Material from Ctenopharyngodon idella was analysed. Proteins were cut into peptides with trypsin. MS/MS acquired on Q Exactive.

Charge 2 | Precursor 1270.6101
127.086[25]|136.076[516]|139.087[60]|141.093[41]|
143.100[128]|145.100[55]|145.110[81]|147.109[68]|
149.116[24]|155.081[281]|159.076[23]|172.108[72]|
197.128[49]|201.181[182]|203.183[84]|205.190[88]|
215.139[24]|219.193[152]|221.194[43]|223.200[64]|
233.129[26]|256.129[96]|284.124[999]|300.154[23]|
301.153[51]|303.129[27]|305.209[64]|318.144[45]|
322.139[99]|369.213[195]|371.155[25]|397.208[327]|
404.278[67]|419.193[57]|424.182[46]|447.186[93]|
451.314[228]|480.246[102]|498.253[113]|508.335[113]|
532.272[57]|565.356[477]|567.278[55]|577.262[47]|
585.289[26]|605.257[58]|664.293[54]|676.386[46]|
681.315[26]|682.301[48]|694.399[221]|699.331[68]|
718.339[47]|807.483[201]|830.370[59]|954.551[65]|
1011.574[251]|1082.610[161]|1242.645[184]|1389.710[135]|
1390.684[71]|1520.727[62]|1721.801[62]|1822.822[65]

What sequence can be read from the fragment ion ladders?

Precursor neutral mass is 2539.206 Da (m/z 1270.6101, charge state 2+).

y ions, from the C-terminus, starting at water plus a proton (19.018):
y1 451.314: +432.296 = K(+304.21)
y2 508.335: +57.021 = G
y3 565.356: +57.021 = G
y4 694.399: +129.043 = E
y5 807.483: +113.084 = L/I
y6 954.551: +147.068 = F
y7 1011.574: +57.023 = G
y8 1082.610: +71.036 = A
y9 1242.645: +160.035 = C(+57.02)
y10 1389.710: +147.065 = F
Delta mass, final y ion to intact peptide (MH+): 1150.50 = an unread stretch

From a start of one proton (1.007), the b ions read from the N-terminal end:
b2 159.076: +158.069 = maybe A + S, or G + T; order not shown
b3 322.139: +163.063 = Y
b4 419.193: +97.054 = P
b 605.257: +186.064 = maybe W, or A + D, or E + G; order not shown
b 718.339: +113.082 = L/I

The complement of y 1389.710 lies 433.17 from b 718.339: an unread stretch

Partial sequence: [gap 158.069]YP[gap 186.064]L[gap 433.17]FC[+57.0215]AGFLEGGK[+304.2054]. Each L may be isoleucine.

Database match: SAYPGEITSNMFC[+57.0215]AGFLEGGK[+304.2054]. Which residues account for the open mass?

- SA: calculated 158.069, observed 158.069
- GE: calculated 186.064, observed 186.064
- TSNM: calculated 433.163, observed 433.17
Whole peptide: calculated 2539.203 Da, measured 2539.206.

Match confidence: high
Interpreted peaks:
127.09	PG-28 internal
136.08	Imm-Y
155.08	PG internal
159.08	b2
197.13	IT-18 internal
215.14	IT internal
284.12	PGE internal
300.15	GEI internal
303.13	TSN internal
305.21	whole tag
318.14	YPG internal
322.14	b3
397.21	PGEI internal
419.19	b4
447.19	YPGE internal
451.31	y1
498.25	PGEIT internal
508.34	y2
565.36	y3
577.26	a6
585.29	PGEITS internal
605.26	b6
676.39	y4-18
694.40	y4
718.34	b7
807.48	y5
954.55	y6
1011.57	y7
1082.61	y8
1242.65	y9
1389.71	y10
1520.73	y11
1721.80	y13